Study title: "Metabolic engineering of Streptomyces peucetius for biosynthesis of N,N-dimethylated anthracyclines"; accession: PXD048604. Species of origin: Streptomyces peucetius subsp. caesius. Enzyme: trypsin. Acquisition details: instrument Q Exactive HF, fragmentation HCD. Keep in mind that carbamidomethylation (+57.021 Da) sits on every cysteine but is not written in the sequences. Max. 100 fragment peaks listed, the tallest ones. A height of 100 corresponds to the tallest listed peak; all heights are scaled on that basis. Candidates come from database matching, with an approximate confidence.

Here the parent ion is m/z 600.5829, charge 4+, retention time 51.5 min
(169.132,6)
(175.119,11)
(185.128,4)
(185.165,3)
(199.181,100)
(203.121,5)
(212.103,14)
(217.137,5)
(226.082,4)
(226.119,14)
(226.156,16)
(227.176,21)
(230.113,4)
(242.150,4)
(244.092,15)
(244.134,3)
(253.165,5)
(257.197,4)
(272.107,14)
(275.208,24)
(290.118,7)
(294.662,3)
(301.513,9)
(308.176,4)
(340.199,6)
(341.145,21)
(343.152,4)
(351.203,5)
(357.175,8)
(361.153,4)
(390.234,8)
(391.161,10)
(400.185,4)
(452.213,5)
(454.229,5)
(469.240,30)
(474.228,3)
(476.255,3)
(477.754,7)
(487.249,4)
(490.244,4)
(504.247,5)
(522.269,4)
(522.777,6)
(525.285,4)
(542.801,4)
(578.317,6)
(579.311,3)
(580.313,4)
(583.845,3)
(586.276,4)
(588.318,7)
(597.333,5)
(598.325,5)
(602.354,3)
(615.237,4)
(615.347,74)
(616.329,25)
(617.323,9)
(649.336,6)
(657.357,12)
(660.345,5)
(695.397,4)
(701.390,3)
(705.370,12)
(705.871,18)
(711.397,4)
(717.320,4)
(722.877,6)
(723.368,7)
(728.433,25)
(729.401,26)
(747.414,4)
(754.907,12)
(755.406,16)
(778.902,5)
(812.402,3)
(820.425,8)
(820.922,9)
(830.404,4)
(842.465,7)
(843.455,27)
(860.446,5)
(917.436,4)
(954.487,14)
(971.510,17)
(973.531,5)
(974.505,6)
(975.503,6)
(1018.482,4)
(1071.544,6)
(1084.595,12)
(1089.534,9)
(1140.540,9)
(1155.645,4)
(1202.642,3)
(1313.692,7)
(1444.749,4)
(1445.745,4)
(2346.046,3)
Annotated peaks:
ion	m/z
a2	199.18
y5	615.35
internal PKNE	469.24
y7	843.46
y6	728.43
y2	275.21
b2	227.18
internal PQD	341.15
y8	971.51
internal PK	226.16
internal NE	244.09
y8-NH3	954.49
internal PQ	226.12
internal GTA-H2O	212.10
internal MGT-H2O	272.11
y12++	657.36
y9	1084.60
internal NEF	391.16
y3	390.23
internal LQD	357.18
b7	842.47
internal MGT	290.12
y12	1313.69
y8-NH3++	477.75
internal PKN	340.20
y10++	578.32
y13++	722.88
y17++	974.51
internal QDLP	454.23
y5-NH3	598.33
y5-H2O	597.33
internal NEFL	504.25
y6-NH3	711.40
internal MGTA	361.15
internal LQ	242.15
internal GTA	230.11
y10	1155.65
internal NE-H2O	226.08
b6	695.40
y13 isotope	1445.75
y2-H2O	257.20
y9++	542.80
y5++	308.18
y13	1444.75
internal AL	185.13
Proposed peptide: LIPKNEFLMGTALQDLPQDKK (confidence 99%)
Modifications: none; Intensity explained: 63%; Bond coverage: 14 of 20; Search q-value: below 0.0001; Residues the ladder does not order: P3-K4, N5-E6, G10-T11, P17-Q18